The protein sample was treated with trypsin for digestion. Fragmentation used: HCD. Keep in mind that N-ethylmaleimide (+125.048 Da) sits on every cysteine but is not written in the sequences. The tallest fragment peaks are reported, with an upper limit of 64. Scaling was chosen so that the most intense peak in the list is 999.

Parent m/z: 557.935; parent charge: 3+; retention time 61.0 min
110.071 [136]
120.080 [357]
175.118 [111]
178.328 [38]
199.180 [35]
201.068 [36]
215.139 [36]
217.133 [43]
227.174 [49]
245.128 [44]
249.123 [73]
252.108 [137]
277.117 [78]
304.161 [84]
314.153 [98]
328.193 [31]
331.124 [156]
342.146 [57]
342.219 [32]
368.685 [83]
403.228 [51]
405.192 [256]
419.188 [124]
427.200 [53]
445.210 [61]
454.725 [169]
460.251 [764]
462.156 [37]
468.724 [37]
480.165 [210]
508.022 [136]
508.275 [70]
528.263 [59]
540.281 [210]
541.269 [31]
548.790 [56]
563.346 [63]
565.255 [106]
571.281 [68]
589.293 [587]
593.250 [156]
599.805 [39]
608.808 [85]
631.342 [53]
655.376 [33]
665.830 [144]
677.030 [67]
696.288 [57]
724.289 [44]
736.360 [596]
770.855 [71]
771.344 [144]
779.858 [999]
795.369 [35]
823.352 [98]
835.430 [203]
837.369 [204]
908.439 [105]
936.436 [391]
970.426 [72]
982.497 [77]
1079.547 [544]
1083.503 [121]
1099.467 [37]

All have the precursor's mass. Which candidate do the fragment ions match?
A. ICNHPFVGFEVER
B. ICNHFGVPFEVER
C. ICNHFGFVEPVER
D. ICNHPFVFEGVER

Which one? D, ICNHPFVFEGVER. b and y ions with a match: 18 for A, 10 for B, 10 for C and 21 for D.

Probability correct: 99%
Identified fragments: {"immonium H": 110.071, "immonium F": 120.080, "y1": 175.118, "PF-CO internal": 217.133, "PF internal": 245.128, "FE-CO internal": 249.123, "NH internal": 252.108, "FE internal": 277.117, "y2": 304.161, "a2": 314.153, "b2": 342.146, "y6^2": 368.685, "y3": 403.228, "b6^2": 419.188, "y4": 460.251, "b7^2": 468.724, "CNH internal": 480.165, "y9^2": 540.281, "a4": 565.255, "y5-H2O": 571.281, "y5": 589.293, "b4": 593.250, "y10-H2O^2": 599.805, "y10^2": 608.808, "y11^2": 665.830, "y6": 736.360, "y12-H2O^2": 770.855, "y12-NH3^2": 771.344, "y12^2": 779.858, "y7": 835.430, "b6": 837.369, "a7": 908.439, "b7": 936.436, "y8": 982.497, "y9": 1079.547, "b8": 1083.503}